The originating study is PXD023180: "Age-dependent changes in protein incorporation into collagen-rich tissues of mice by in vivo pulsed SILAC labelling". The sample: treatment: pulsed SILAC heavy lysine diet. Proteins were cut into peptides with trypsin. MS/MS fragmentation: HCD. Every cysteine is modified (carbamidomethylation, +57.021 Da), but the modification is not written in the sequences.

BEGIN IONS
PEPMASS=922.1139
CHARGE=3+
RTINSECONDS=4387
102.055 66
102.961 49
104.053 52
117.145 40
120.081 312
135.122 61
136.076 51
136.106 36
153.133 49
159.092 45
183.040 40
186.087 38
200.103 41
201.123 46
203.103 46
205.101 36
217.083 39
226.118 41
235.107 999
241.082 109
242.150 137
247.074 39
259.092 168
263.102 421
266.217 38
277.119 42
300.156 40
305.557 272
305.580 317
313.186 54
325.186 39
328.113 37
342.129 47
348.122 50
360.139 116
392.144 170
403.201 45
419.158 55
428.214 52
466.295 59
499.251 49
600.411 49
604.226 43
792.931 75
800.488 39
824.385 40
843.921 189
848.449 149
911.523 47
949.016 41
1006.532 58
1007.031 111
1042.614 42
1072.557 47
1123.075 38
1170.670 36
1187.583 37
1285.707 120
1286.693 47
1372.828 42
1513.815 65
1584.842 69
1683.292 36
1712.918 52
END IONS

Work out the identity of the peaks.
153.133 (y1) | 266.217 (y2) | 466.295 (y4) | 600.411 (y5) | 800.488 (y7) | 1042.614 (y9) | 1170.670 (y10) | 1285.707 (y11) | 1513.815 (y13) | 1584.842 (y14) | 792.931 (y14 2+) | 1712.918 (y15) | 949.016 (y17 2+) | 1006.532 (y18 2+) | 263.102 (b2) | 392.144 (b3) | 135.122 (y1-H2O) | 136.106 (y1-NH3) | 911.523 (y8-H2O) | 848.449 (y15-NH3 2+) | 604.226 (b5-H2O) | 235.107 (a2) | 200.103 (int QA) | 241.082 (int EE-H2O) | 242.150 (int LQ) | 247.074 (int MD) | 259.092 (int EE) | 277.119 (int FE) | 300.156 (int DAL) | 313.186 (int ALQ) | 342.129 (int EET-H2O) | 348.122 (int TMD) | 360.139 (int EET) | 419.158 (int TMDA) | 428.214 (int DALQ) | 102.055 (imm E) | 104.053 (imm M) | 120.081 (imm F) | 1007.031 (y18 2+ M+1)

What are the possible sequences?
DFEETMDALQADIDQLEAEK[Label:13C(6)]AELK[Label:13C(6)] (99%)

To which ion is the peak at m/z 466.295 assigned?
The peak at m/z 466.295 belongs to y4, i.e. the last 4 residues (AELK), charge 1+.